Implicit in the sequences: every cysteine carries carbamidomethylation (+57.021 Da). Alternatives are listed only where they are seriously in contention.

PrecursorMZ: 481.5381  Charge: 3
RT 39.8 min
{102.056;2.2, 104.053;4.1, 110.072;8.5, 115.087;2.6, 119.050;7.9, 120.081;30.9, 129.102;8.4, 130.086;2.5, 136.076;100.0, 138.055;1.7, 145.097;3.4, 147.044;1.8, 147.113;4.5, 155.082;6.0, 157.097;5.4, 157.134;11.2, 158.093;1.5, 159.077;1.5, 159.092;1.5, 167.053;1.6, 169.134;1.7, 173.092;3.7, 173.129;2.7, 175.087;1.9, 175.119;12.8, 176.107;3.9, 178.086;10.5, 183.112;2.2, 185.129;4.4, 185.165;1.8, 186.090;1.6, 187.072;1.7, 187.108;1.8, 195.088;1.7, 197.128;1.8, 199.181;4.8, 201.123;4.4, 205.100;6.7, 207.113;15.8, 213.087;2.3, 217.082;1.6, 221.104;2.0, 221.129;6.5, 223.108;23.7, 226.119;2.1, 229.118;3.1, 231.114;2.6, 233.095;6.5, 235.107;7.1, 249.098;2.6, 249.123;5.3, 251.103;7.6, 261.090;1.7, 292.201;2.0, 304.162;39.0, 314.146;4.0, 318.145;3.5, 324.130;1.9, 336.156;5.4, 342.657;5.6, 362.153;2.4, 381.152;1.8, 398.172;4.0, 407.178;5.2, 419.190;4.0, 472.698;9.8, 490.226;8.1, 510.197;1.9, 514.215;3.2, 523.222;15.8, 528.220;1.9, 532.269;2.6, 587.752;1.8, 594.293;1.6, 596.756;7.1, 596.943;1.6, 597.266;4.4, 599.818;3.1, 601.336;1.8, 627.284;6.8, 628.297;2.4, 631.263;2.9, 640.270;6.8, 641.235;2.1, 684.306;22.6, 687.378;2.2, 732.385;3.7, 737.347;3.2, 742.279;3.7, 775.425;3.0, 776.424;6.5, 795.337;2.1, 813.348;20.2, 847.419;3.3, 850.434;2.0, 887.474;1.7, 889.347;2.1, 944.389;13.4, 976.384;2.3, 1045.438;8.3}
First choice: YSFTMEGHADER
Confidence: high, 99%
Next best: none found
Modified residues: none
Elemental formula: C61H87N17O22S
Calculated mass: 1441.5932 Da
Intensity explained: 70%
Cleavages seen: 11 of 11
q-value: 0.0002
Protein: Peptidoglycan-associated lipoprotein (pal, A0ABX6EKX6)
Observed mass: 1441.592 Da
Order not shown by the fragments: none
Labelled peaks: 136.076 (imm Y) | 304.162 (y2+) | 120.081 (imm F) | 223.108 (a2+) | 684.306 (y6+) | 813.348 (y7+) | 207.113 (int(SF-CO)) | 523.222 (y9++) | 944.389 (y8+) | 175.119 (y1+) | 472.698 (y8++) | 110.072 (imm H) | 1045.438 (y9+) | 490.226 (y4+) | 251.103 (b2+) | 235.107 (int(SF)) | 596.756 (y10++) | 640.270 (y11++) | 627.284 (y5+) | 221.129 (int(FT-CO)) | 233.095 (b2-H2O+) | 342.657 (y6++) | 336.156 (int(SFT)) | 249.123 (int(FT)) | 407.178 (y7++) | 104.053 (imm M) | 419.190 (y3+) | 398.172 (b3+) | 314.146 (y5++) | 318.145 (int(SFT-H2O)) | 514.215 (y9-H2O++) | 631.263 (y11-H2O++) | 231.114 (int(FT-H2O)) | 102.056 (imm E) | 795.337 (y7-H2O+) | 324.130 (int(EGH)) | 587.752 (y10-H2O++) | 381.152 (int(GHAD)) | 187.072 (int(EG)) | 195.088 (int(GH)) | 261.090 (int(ME)) | 158.093 (y1-NH3+) | 159.077 (int(EG-CO))

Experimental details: Sample from Methylocystis hydrogenophila. Conditions of this sample: strain: SC2; material: cells. Enzyme: trypsin. Acquisition was done on Q Exactive.